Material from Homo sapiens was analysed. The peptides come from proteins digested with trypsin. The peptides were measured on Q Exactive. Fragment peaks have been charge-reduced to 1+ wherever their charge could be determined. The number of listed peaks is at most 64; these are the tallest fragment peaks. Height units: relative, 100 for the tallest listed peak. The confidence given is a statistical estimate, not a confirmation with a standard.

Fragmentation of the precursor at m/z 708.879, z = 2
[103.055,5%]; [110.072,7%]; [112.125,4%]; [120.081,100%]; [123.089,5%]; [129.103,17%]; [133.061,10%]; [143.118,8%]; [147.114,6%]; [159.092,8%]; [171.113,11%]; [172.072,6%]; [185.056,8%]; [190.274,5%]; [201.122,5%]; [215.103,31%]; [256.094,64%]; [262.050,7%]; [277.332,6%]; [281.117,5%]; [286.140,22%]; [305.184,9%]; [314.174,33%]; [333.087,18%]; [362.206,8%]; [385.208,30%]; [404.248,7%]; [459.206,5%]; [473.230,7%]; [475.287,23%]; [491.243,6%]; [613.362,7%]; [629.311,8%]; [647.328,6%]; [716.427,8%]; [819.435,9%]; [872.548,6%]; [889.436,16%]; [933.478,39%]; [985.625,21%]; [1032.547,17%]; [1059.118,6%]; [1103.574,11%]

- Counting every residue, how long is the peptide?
  15 residues long.

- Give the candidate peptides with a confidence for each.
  {"VDVAVNCAGIAVASK": "almost certain, 99%"}

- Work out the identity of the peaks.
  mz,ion
129.103,y1-H2O
147.114,y1
215.103,b2
286.140,int(DVA)
305.184,y3
314.174,b3
385.208,b4
404.248,y4
475.287,y5
716.427,y8
819.435,y9
933.478,y10
1032.547,y11
1103.574,y12

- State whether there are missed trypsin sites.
  The peptide contains none.